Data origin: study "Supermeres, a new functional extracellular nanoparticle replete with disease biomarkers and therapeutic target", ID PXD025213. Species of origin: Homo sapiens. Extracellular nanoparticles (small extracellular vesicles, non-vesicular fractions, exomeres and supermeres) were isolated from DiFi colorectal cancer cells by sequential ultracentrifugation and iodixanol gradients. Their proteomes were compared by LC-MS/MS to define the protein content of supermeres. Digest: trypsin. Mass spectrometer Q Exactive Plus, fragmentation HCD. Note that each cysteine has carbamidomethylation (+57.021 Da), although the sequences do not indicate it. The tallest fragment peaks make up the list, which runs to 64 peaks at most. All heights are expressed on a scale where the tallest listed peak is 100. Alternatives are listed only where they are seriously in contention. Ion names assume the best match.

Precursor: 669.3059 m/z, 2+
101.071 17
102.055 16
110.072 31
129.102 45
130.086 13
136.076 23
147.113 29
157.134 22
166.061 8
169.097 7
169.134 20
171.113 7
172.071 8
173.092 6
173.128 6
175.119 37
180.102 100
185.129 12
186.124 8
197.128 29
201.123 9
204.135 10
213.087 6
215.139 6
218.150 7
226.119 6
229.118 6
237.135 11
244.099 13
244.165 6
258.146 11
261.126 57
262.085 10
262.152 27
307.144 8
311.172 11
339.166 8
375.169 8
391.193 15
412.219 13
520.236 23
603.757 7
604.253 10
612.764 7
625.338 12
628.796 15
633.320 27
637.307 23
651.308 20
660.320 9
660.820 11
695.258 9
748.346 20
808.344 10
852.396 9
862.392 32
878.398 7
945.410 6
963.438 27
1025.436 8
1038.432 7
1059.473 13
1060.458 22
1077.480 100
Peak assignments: 1077.480 is y9, 261.126 is b2, 175.119 is y1, 862.392 is y7, 197.128 is b2-CH4SO, 633.320 is y5, 963.438 is y8, 262.152 is y2, 520.236 is y4, 637.307 is parent-CH4SO++, 1060.458 is y9-NH3, 748.346 is y6, 102.055 is imm(E), 391.193 is y3, 412.219 is b4-CH4SO, 1059.473 is y9-H2O, 311.172 is b3-CH4SO, 604.253 is y10-NH3++, 375.169 is b3, 603.757 is y10-H2O++, 612.764 is y10++
Candidate: LM[Oxidation]NTNDLEESR (99%)
PTMs: oxidation on M2
Molecular formula: C52H88N16O23S
Precursor mass error: +3.3 ppm
Matched intensity: 46%
Cleavages seen: 10 of 10
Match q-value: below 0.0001
Stretches of unproven order: none